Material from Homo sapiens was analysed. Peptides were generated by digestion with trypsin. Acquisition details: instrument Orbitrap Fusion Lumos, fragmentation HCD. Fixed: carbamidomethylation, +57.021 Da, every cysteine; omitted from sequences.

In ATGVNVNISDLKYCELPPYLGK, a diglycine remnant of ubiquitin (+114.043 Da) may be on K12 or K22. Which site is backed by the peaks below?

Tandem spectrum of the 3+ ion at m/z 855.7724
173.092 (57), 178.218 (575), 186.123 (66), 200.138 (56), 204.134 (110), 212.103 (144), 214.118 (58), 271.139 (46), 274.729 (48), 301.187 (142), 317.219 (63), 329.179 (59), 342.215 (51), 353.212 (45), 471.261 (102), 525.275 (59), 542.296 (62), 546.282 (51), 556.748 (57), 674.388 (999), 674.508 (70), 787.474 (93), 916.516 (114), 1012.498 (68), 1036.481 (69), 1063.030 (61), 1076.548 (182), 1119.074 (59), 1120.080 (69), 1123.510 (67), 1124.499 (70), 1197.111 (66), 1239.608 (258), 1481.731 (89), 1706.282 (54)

y6 at 674.388, y9 at 1076.548 and y10 at 1239.608 will fit K12 but will not fit K22. The modified residue is K12: ATGVNVNISDLK(gg)YCELPPYLGK.

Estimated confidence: 0.99
What each peak is:
* 173.092 = b2
* 186.123 = y2-H2O
* 204.134 = y2
* 212.103 = b3-H2O
* 214.118 = internal-VN
* 271.139 = internal-GVN
* 301.187 = a4
* 317.219 = y3
* 329.179 = b4
* 471.261 = internal-LPPY
* 525.275 = b6-NH3
* 542.296 = b6
* 674.388 = y6
* 787.474 = y7
* 916.516 = y8
* 1012.498 = y16^2
* 1076.548 = y9
* 1119.074 = y18^2
* 1197.111 = y20^2
* 1239.608 = y10
* 1481.731 = y11